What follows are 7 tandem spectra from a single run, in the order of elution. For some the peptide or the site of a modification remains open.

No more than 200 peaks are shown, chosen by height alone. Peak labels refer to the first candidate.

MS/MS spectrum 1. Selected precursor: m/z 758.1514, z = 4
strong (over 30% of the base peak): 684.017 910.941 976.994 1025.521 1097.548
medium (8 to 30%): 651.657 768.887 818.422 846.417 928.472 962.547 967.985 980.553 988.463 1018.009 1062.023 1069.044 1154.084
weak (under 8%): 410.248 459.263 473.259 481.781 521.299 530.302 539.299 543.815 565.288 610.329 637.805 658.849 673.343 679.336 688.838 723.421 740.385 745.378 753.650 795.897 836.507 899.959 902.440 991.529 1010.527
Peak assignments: b7-17(2+) = 410.25, b9-18(2+) = 481.78, b10-18(2+) = 530.30, b10(2+) = 539.30, y10(2+) = 543.82, b5 = 610.33, y18(3+) = 651.66, y12(2+) = 658.85, y19(3+) = 684.02, b6 = 723.42, y13(2+) = 740.39, prec-18(4+) = 753.65, y14(2+) = 768.89, y15(2+) = 818.42, b7 = 836.51, y16(2+) = 899.96, y17(2+) = 928.47, b9-18 = 962.55, y18-18(2+) = 967.99, y18(2+) = 976.99, b9 = 980.55, prec(3+) = 1010.53, y19(2+) = 1025.52, y20(2+) = 1069.04, y21(2+) = 1097.55, y22(2+) = 1154.08
Top hit: HTVSK[Carbamidomethyl]LIGSPPGYVGYTEGGQLTEAVRR
Chance of being right: 20%
Close rivals: [Carbamidomethyl]-HTVSKLIGSPPGYVGYTEGGQLTEAVRR 15%; something unlisted 65%
The doubt is over which residue is modified.

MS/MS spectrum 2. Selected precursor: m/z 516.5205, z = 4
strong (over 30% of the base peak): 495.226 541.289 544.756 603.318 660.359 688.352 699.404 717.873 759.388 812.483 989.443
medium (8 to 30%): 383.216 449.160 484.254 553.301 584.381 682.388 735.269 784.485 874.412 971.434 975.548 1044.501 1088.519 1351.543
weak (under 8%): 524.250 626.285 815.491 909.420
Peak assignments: y3 = 383.22, y4 = 484.25, y9(2+) = 495.23, y5-17 = 524.25, y5 = 541.29, y10(2+) = 544.76, b6 = 584.38, y11(2+) = 626.29, b7-17 = 682.39, y6 = 688.35, b7 = 699.40, y7 = 759.39, b8 = 812.48, y8 = 874.41, y9-18 = 971.43, b9 = 975.55, y9 = 989.44, y10 = 1088.52
Top hit: KLASLADLYVN[Deamidated]DAFGTAHR
Chance of being right: 99%
Close rivals: none found
Calculated monoisotopic mass: 2062.0484 Da
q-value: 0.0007
Residues whose order the peaks leave open: K1-A6, A17-R19

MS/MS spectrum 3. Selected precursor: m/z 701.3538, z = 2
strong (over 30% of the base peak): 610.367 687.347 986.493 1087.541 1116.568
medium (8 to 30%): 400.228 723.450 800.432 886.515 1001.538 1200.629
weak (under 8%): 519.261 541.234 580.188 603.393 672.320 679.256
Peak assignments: y3 = 400.23, y5 = 610.37, b6 = 679.26, y6 = 723.45, y7 = 886.52, y8 = 1001.54, y9 = 1116.57
Top hit: DAVDDYIPIPQR
Chance of being right: 99%
Close rivals: none found
Calculated monoisotopic mass: 1400.6936 Da
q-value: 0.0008
Residues whose order the peaks leave open: D1-V3, P8-I9, P10-R12

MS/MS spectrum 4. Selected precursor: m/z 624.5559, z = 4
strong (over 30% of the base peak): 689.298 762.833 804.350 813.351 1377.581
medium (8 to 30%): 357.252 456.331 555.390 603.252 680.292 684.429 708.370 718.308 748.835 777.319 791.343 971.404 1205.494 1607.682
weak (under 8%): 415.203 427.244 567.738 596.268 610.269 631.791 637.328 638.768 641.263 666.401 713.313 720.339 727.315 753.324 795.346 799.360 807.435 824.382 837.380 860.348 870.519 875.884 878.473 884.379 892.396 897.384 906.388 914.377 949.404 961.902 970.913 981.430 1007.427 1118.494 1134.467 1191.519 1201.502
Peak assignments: y3 = 357.25, internal WEV = 415.20, y7-17(2+) = 427.24, y5 = 555.39, b11(2+) = 596.27, b12(2+) = 631.79, b13-18(2+) = 680.29, y6 = 684.43, b13(2+) = 689.30, b14(2+) = 762.83, b15-18(2+) = 804.35, b15(2+) = 813.35, y7 = 870.52, b16-18(2+) = 897.38, b16(2+) = 906.39, b17-18(2+) = 961.90, b17(2+) = 970.91, b11 = 1191.52, b13 = 1377.58, b15-18 = 1607.68
Top hit: TAAYGHFGRDDADFTWEVVKPL
Chance of being right: 90%
Close rivals: none found
Calculated monoisotopic mass: 2494.1917 Da
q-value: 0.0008
Residues whose order the peaks leave open: T1-D11, K20-L22

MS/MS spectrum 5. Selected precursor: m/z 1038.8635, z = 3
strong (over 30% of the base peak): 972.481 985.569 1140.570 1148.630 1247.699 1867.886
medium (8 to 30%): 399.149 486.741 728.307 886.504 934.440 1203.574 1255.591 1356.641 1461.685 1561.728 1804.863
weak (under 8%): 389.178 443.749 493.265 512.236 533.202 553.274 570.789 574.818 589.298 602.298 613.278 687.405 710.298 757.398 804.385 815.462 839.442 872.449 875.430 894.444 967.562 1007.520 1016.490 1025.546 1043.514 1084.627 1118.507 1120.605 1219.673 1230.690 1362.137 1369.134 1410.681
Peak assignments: internal PADD = 399.15, b9(2+) = 443.75, y9(2+) = 486.74, internal PADDL = 512.24, y11(2+) = 570.79, b11(2+) = 574.82, internal PATTFA = 589.30, y5 = 602.30, b7 = 687.41, b15-17(2+) = 757.40, y7 = 804.39, b8 = 815.46, y8 = 875.43, b9 = 886.50, y18(2+) = 934.44, b10-18 = 967.56, y9 = 972.48, b10 = 985.57, y10 = 1043.51, y11 = 1140.57, b11 = 1148.63, b12-17 = 1230.69, b12 = 1247.70, y12 = 1255.59, y13 = 1356.64, y18 = 1867.89
Top hit: KGSITSIQAVYVPADDLTDPAPATTFAHLD
Chance of being right: 90%
Close rivals: none found
Calculated monoisotopic mass: 3113.5557 Da
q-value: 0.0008
From protein: ATP synthase subunit beta, chloroplastic (atpB, P19366)
Residues whose order the peaks leave open: K1-I7, P13-L17, F26-D30

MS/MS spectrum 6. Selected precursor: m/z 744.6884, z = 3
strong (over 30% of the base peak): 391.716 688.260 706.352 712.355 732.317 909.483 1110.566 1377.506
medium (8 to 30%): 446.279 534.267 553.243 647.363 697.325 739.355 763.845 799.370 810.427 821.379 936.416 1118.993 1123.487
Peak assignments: y3 = 446.28, internal PIEHG = 534.27, y8-17(2+) = 553.24, b6 = 697.33, y5 = 706.35, b13(2+) = 763.85, b7 = 810.43, y6 = 821.38, b8 = 909.48, y7 = 936.42, b10 = 1110.57
Top hit: YPIEHGIVSNWDDMEKIW
Chance of being right: 90%
Close rivals: none found
Calculated monoisotopic mass: 2231.0357 Da
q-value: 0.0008
Residues whose order the peaks leave open: Y1-G6, S9-N10, M14-E15, K16-W18

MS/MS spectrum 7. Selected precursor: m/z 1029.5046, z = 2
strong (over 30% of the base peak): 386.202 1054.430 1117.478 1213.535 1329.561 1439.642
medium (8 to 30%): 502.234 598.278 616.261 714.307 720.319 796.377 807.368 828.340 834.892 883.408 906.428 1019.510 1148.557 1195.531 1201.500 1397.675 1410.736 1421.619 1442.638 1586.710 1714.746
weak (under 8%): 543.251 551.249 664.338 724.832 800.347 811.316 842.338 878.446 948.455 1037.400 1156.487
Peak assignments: b4 = 386.20, b6 = 598.28, b8 = 796.38, b9 = 883.41, b12-18 = 1195.53, b12 = 1213.54, b14-18 = 1421.62, b14 = 1439.64, b15 = 1586.71, b16 = 1714.75
Top hit: TGQVPDPTSTDNPEFQIVL
Chance of being right: 90%
Close rivals: none found
Calculated monoisotopic mass: 2056.9953 Da
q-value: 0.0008
Residues whose order the peaks leave open: T1-V4, P5-D6, P7-T8, T10-N12, P13-E14, I17-L19

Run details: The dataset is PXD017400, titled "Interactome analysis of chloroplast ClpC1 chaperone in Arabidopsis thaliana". Origin (species): Arabidopsis thaliana. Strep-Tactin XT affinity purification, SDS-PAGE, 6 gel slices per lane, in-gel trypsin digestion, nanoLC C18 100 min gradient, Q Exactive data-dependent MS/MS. Sample details: material: rosette leaf, StrepTactin affinity eluate. Enzyme used for proteolysis: trypsin. Instrument of acquisition: Q Exactive.